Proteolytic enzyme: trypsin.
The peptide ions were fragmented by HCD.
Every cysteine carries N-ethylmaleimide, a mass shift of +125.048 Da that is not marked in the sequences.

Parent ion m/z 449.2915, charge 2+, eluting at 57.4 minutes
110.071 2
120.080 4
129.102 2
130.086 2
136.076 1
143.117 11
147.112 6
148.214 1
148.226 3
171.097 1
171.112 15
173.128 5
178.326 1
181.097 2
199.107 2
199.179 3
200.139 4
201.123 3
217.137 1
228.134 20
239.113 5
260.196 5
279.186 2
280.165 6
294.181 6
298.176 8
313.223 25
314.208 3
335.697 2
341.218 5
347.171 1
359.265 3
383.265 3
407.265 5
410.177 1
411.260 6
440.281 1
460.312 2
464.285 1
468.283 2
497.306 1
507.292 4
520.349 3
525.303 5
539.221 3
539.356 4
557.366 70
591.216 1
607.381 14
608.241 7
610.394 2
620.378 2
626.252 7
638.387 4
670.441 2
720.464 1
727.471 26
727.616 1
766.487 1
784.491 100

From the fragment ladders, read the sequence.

With a charge of 2+, the precursor at m/z 449.2915 amounts to 896.568 Da as a neutral molecule.

y ladder from the C-terminus, baseline water + proton = 19.018:
y1 147.112: +128.094 = K
y2 260.196: +113.084 = L/I
y3 359.265: +99.069 = V
y4 460.312: +101.047 = T
y5 557.366: +97.054 = P
y7 727.471: +170.105 = a mass that would fit A + V, or G + L/I
y8 784.491: +57.020 = G
The gap from the last y ion to the whole peptide (MH+) is 113.08, which corresponds to L/I

We read the b series from the N-terminus, starting from a proton (1.007):
b2 171.112: +170.105 = a mass that would fit A + V, or G + L/I
b3 228.134: +57.022 = G
b4 341.218: +113.084 = L/I
b ion 638.387: +297.169 = a stretch that the mass alone does not identify
MH+ - H2O - last b ion: 241.18 = a mass that would fit K + L/I

Match: IGGIPTVLK, calculated mass 896.570 Da. The steps do not tell L from I, so the letters chosen there are not shown by the ladders.

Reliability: confident
Fragment annotation: 129.102 -> y1-H2O, 130.086 -> y1-NH3, 143.117 -> a2, 147.112 -> y1, 171.112 -> b2, 173.128 -> internal TV-CO, 181.097 -> internal PT-H2O, 199.107 -> internal PT, 200.139 -> a3, 201.123 -> internal TV, 228.134 -> b3, 260.196 -> y2, 279.186 -> y5++, 280.165 -> internal PTV-H2O, 298.176 -> internal PTV, 313.223 -> a4, 314.208 -> internal TVL, 341.218 -> b4, 359.265 -> y3, 411.260 -> internal IPTV, 440.281 -> prec-H2O++, 460.312 -> y4, 539.356 -> y5-H2O, 557.366 -> y5, 610.394 -> a7, 620.378 -> b7-H2O, 638.387 -> b7, 727.471 -> y7, 766.487 -> y8-H2O, 784.491 -> y8